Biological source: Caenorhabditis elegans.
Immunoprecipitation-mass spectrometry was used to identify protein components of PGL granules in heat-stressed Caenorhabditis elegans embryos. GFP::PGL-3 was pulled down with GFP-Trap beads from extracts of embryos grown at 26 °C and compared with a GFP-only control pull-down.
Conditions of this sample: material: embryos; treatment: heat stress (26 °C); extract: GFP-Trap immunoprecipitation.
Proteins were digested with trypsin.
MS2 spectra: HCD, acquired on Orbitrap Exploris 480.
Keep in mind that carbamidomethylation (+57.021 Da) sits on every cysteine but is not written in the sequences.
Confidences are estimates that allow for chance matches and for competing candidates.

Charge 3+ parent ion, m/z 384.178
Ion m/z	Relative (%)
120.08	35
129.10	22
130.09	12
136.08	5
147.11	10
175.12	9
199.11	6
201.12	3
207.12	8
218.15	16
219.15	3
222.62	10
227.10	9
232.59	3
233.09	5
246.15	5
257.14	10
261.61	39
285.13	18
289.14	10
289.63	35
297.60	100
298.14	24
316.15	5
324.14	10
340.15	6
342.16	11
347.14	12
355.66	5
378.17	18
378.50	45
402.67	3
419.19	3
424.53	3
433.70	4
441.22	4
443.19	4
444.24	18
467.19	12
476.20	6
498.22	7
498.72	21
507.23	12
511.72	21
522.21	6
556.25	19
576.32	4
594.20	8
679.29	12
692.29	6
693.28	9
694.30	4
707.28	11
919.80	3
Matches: {"HFGVDIPEAK with a calcium ion in place of two protons (+37.947 Da) (unlocalised)": "90%"}
Protein's organism: Caenorhabditis elegans
Precursor neutral mass: 1149.512 Da
Peak assignments: 120.08 [immonium F], 129.10 [y1-H2O], 130.09 [y1-NH3], 147.11 [y1], 199.11 [PE-CO internal], 201.12 [y2-NH3], 218.15 [y2], 222.62 [y4 2+], 227.10 [PE internal], 257.14 [a2], 285.13 [b2], 297.60 [b5 2+], 298.14 [PEA internal], 324.14 [b3-H2O], 342.16 [b3], 347.14 [y6-NH3 2+], 355.66 [y6 2+], 378.17 [parent-H2O 3+], 378.50 [parent-NH3 3+], 402.67 [b7 2+], 433.70 [y8 2+], 441.22 [b4], 444.24 [y4], 467.19 [b8 2+], 498.22 [y9-H2O 2+], 498.72 [y9-NH3 2+], 507.23 [y9 2+], 594.20 [b5], 679.29 [a6], 692.29 [y6-H2O], 693.28 [y6-NH3], 707.28 [b6]